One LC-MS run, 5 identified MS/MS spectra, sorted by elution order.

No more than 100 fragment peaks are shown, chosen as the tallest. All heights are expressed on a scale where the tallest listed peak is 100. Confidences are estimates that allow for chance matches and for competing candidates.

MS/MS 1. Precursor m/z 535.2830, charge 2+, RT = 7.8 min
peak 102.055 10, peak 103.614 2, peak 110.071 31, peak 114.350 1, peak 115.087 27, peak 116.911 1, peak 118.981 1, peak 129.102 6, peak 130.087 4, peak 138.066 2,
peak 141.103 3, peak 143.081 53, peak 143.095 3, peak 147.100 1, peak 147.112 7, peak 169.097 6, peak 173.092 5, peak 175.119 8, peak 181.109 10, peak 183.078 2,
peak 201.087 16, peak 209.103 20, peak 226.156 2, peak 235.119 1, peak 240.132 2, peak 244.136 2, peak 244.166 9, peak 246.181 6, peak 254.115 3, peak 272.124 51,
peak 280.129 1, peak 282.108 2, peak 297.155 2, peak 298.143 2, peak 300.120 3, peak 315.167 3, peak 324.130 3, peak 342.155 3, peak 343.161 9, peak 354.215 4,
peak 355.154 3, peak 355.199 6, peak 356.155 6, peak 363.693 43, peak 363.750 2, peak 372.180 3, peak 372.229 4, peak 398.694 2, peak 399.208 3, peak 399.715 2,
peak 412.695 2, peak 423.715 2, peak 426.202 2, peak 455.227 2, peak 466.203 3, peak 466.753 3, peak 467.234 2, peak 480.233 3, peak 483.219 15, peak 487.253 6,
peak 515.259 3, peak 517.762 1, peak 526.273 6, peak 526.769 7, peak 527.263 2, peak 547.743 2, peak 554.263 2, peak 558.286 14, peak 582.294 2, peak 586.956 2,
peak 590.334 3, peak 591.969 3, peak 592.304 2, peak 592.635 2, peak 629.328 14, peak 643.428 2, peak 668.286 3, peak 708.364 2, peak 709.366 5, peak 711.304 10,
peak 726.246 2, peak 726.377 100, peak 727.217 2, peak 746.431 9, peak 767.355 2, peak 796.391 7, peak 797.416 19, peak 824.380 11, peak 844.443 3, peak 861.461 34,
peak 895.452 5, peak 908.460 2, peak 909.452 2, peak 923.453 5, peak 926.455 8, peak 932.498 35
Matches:
* HADCQIVKR	high, 99%
Theoretical neutral mass: 1068.5498 Da
From protein: Large ribosomal subunit protein bL36 (rpmJ, B2ULH4)
Stretches of unproven order: Q5-I6
Peak labels: 175.119 = y1 | 643.428 = y5 | 746.431 = y6 | 861.461 = y7 | 932.498 = y8 | 466.753 = y8++ | 209.103 = b2 | 324.130 = b3 | 668.286 = b6 | 767.355 = b7 | 895.452 = b8 | 844.443 = y7-NH3 | 181.109 = a2 | 526.273 = parent-H2O++ | 526.769 = parent-NH3++ | 110.071 = immonium H
Likely also present: AAEAPAADQPK (2+, m/z 534.77): 143.081 = b2 | 147.112 = y1 | 244.166 = y2 | 272.124 = b3 | 343.161 = b4 | 487.253 = y4 | 558.286 = y5 | 629.328 = y6 | 726.377 = y7 | 797.416 = y8 | 926.455 = y9

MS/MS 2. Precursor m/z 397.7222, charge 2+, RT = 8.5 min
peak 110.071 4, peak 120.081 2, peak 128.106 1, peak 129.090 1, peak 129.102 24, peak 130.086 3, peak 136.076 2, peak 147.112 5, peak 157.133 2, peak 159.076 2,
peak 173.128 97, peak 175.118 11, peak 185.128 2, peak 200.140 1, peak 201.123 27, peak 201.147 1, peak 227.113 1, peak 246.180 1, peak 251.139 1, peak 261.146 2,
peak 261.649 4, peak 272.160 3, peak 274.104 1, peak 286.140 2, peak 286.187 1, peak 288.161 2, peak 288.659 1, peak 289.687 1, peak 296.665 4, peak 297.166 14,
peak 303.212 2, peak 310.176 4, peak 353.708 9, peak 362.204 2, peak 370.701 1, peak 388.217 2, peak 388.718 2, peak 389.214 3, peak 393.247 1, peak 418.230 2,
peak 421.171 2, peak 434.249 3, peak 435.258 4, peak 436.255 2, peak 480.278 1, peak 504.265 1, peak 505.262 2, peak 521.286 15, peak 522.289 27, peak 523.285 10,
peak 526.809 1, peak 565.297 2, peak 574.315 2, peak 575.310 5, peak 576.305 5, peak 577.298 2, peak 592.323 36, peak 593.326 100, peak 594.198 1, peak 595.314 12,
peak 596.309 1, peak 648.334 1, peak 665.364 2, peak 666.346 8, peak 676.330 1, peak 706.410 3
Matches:
* KTGDFVK	fairly high, 90%
Theoretical neutral mass: 793.4334 Da
From protein: Biotin/lipoyl attachment domain-containing protein (Amuc_0947, B2UQP4)
Stretches of unproven order: G3-D4
Peak labels: 147.112 = y1 | 246.180 = y2 | 393.247 = y3 | 565.297 = y5 | 666.346 = y6 | 648.334 = b6 | 129.102 = y1-H2O | 130.086 = y1-NH3 | 388.718 = parent-H2O++ | 389.214 = parent-NH3++ | 120.081 = immonium F

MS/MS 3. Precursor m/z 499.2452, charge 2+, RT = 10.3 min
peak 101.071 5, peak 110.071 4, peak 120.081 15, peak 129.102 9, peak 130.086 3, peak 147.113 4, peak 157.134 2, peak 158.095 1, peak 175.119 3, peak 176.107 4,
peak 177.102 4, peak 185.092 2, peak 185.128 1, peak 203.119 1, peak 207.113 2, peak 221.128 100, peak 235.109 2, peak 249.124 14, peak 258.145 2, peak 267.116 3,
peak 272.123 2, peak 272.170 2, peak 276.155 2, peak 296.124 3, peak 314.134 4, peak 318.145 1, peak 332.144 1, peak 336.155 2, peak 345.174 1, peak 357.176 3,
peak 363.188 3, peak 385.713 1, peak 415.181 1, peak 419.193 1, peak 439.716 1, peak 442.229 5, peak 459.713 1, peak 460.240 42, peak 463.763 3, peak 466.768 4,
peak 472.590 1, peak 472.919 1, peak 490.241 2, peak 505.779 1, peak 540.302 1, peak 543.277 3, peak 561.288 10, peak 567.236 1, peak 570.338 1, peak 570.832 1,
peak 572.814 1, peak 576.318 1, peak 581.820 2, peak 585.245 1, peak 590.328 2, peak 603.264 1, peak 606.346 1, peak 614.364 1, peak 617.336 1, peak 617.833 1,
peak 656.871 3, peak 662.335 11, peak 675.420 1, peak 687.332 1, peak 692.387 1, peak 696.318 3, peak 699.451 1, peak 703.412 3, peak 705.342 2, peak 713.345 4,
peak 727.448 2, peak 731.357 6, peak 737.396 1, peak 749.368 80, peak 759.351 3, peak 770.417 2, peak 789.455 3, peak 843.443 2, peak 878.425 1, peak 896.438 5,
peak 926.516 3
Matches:
* TFSTTPSEK	high, 99%
Theoretical neutral mass: 996.4764 Da
From protein: Serine/threonine protein kinase (Amuc_0196, B2UM91)
Stretches of unproven order: none
Peak labels: 147.113 = y1 | 276.155 = y2 | 363.188 = y3 | 460.240 = y4 | 561.288 = y5 | 662.335 = y6 | 749.368 = y7 | 896.438 = y8 | 249.124 = b2 | 336.155 = b3 | 129.102 = y1-H2O | 130.086 = y1-NH3 | 258.145 = y2-H2O | 345.174 = y3-H2O | 442.229 = y4-H2O | 543.277 = y5-H2O | 731.357 = y7-H2O | 878.425 = y8-H2O | 439.716 = y8-H2O++ | 318.145 = b3-H2O | 419.193 = b4-H2O | 221.128 = a2 | 490.241 = parent-H2O++ | 185.092 = int PS | 207.113 = int FS-CO | 235.109 = int FS | 296.124 = int PSE-H2O | 314.134 = int PSE | 415.181 = int TPSE | 120.081 = immonium F

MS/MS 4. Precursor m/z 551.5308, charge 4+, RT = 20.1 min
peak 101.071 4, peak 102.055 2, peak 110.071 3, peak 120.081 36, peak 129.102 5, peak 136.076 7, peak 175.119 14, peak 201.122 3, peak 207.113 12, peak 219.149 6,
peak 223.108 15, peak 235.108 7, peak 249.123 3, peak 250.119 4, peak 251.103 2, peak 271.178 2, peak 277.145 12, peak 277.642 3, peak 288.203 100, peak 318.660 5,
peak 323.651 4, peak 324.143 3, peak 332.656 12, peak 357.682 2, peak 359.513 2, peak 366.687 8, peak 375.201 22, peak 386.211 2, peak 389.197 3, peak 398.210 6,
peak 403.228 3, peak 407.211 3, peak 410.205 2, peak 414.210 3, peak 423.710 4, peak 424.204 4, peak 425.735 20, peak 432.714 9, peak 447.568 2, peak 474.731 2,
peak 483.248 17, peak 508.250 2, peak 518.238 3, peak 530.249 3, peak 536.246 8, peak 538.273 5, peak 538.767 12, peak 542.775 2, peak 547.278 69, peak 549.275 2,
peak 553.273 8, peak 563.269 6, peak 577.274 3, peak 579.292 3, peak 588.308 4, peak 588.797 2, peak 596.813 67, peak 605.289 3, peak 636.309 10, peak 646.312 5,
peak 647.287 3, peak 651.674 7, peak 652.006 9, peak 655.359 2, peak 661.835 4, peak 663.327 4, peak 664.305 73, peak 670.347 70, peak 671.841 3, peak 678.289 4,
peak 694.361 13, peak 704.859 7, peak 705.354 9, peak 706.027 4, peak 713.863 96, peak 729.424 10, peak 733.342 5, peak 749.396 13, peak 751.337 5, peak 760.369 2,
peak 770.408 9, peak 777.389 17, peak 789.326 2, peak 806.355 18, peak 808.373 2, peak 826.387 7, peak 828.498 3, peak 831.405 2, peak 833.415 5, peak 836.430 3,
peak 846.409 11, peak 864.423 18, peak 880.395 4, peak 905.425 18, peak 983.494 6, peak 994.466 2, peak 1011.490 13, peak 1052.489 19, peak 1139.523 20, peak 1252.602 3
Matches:
* SYREQISFVQDRPGHDLR	high, 99%
Theoretical neutral mass: 2202.0930 Da
From protein: dTDP-glucose 4,6-dehydratase (Amuc_0209, B2UMA4)
Stretches of unproven order: R3-E4, P13-H15
Peak labels: 175.119 = y1 | 288.203 = y2 | 403.228 = y3 | 694.361 = y6 | 425.735 = y7++ | 483.248 = y8++ | 547.278 = y9++ | 596.813 = y10++ | 398.210 = y10+++ | 670.347 = y11++ | 713.863 = y12++ | 770.408 = y13++ | 651.674 = y16+++ | 706.027 = y17+++ | 251.103 = b2 | 536.246 = b4 | 664.305 = b5 | 332.656 = b5++ | 777.389 = b6 | 389.197 = b6++ | 864.423 = b7 | 432.714 = b7++ | 1011.490 = b8 | 271.178 = y2-NH3 | 474.731 = y8-NH3++ | 538.273 = y9-H2O++ | 538.767 = y9-NH3++ | 661.835 = y11-NH3++ | 704.859 = y12-H2O++ | 705.354 = y12-NH3++ | 518.238 = b4-H2O | 323.651 = b5-H2O++ | 324.143 = b5-NH3++ | 760.369 = b6-NH3 | 846.409 = b7-H2O | 423.710 = b7-H2O++ | 424.204 = b7-NH3++ | 994.466 = b8-NH3 | 223.108 = a2 | 508.250 = a4 | 636.309 = a5 | 749.396 = a6 | 836.430 = a7 | 983.494 = a8 | 201.122 = int IS | 207.113 = int SF-CO | 235.108 = int SF | 375.201 = int FVQ | 414.210 = int REQ | 577.274 = int YREQ | 101.071 = immonium Q | 102.055 = immonium E | 110.071 = immonium H | 120.081 = immonium F | 136.076 = immonium Y | 652.006 = y16+++ iso1

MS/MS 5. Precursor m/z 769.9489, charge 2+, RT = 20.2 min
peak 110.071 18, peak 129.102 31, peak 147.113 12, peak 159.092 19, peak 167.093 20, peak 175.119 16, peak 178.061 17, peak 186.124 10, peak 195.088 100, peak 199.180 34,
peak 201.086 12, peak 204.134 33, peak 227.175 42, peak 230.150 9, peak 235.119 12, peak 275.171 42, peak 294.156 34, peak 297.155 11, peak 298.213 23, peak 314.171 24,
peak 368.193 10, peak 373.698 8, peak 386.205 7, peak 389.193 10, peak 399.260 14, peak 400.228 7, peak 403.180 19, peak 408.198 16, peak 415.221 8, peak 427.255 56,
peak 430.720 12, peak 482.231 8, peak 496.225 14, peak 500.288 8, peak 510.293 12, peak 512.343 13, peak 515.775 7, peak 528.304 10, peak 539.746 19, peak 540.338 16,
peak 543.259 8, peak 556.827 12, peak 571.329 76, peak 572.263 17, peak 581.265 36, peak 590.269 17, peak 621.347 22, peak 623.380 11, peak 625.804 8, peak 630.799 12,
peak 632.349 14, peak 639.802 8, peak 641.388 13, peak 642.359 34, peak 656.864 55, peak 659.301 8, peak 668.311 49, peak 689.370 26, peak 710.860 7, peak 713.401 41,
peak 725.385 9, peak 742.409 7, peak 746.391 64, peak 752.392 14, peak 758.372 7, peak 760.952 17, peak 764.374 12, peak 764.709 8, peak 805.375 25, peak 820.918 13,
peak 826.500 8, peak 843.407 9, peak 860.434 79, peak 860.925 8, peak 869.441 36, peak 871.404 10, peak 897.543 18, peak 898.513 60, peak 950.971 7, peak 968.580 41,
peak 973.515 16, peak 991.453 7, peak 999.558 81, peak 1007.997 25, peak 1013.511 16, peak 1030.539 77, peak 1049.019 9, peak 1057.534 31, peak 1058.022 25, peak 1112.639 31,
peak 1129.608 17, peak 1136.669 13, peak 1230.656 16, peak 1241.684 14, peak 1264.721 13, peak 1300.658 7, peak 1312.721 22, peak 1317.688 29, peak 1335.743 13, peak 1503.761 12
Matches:
* LLAELTKGAAPAQAGK	high, 99%
Theoretical neutral mass: 1537.8828 Da
From protein: Sel1 domain protein repeat-containing protein (Amuc_2163, B2UPU2)
Stretches of unproven order: K7-G8, P11-A12
Peak labels: 147.113 = y1 | 204.134 = y2 | 275.171 = y3 | 642.359 = y7 | 713.401 = y8 | 898.513 = y10 | 999.558 = y11 | 500.288 = y11++ | 1112.639 = y12 | 556.827 = y12++ | 1241.684 = y13 | 621.347 = y13++ | 1312.721 = y14 | 656.864 = y14++ | 227.175 = b2 | 298.213 = b3 | 427.255 = b4 | 540.338 = b5 | 641.388 = b6 | 826.500 = b8 | 897.543 = b9 | 968.580 = b10 | 1136.669 = b12 | 1264.721 = b13 | 129.102 = y1-H2O | 186.124 = y2-H2O | 386.205 = y4-NH3 | 623.380 = b6-H2O | 199.180 = a2 | 399.260 = a4 | 512.343 = a5 | 297.155 = int PAQ | 314.171 = int LAE | 368.193 = int APAQ | 415.221 = int AELT
Likely also present: GHVNYPHWSTVGLNGGGGGTGKR (3+, m/z 770.05): 175.119 = y1 | 195.088 = b2 | 294.156 = b3 | 408.198 = b4 | 632.349 = y7 | 668.311 = b6 | 689.370 = y8 | 746.391 = y9 | 805.375 = b7 | 860.434 = y10 | 973.515 = y11 | 991.453 = b8 | 1030.539 = y12 | 1129.608 = y13 | 1230.656 = y14 | 1317.688 = y15 | 1503.761 = y16

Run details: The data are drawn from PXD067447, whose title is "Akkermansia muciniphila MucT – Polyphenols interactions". Species: Akkermansia muciniphila ATCC BAA-835. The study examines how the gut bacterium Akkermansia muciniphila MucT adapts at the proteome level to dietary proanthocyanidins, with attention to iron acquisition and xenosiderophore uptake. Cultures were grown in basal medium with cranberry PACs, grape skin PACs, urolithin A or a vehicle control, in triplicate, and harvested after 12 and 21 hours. Cell pellets lysed by sonication in Tris buffer, proteins reduced, alkylated and trypsin digested; peptides analysed by nanoLC-MS/MS on an nLC1000 with an Orbitrap Exploris 480. Experimental condition: strain: MucT (ATCC BAA-835); material: cells; medium: basal medium; treatment: vehicle control; time: 12 h. The proteins underwent trypsin digestion. Measured on Orbitrap Exploris 480 (HCD).